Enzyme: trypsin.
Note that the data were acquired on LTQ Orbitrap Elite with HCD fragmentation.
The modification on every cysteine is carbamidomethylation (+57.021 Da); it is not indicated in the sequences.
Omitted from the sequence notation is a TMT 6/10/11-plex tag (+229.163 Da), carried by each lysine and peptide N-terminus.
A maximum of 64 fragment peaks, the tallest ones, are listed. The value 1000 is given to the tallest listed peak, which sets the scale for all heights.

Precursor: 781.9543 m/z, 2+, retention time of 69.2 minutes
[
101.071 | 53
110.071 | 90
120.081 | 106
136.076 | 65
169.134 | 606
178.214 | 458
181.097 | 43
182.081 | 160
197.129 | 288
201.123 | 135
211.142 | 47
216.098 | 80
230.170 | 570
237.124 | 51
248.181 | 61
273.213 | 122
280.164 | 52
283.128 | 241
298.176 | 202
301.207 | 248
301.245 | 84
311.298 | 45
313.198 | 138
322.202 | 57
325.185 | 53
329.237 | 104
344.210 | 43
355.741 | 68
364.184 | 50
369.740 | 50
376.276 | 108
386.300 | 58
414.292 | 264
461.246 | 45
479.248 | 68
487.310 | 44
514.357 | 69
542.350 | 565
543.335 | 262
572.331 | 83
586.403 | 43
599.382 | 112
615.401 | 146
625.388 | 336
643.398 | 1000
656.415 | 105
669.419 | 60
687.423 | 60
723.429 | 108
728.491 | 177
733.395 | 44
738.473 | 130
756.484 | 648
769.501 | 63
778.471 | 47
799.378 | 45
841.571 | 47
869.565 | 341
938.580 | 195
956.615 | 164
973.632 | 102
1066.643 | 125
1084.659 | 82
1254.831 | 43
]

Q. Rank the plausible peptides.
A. ALQTILSQPVTY
Reliability: 0.99

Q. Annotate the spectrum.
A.
182.081 y1+ +Y
283.128 y2+ +T
479.248 y4+ +PV
301.207 b1+ +A
414.292 b2+ +L
542.350 b3+ +Q
643.398 b4+ +T
756.484 b5+ +I
869.565 b6+ +L
1084.659 b8+ +SQ
364.184 y3-H2O+
625.388 b4-H2O+
738.473 b5-H2O+
938.580 b7-H2O+
1066.643 b8-H2O+
273.213 a1+
386.300 a2+
514.357 a3+
615.401 a4+
728.491 a5+
841.571 a6+
169.134 int PV-CO
197.129 int PV
201.123 int LS
216.098 int SQ
280.164 int PVT-H2O
298.176 int PVT
325.185 int QPV
101.071 immonium Q
136.076 immonium Y
230.170 tag ion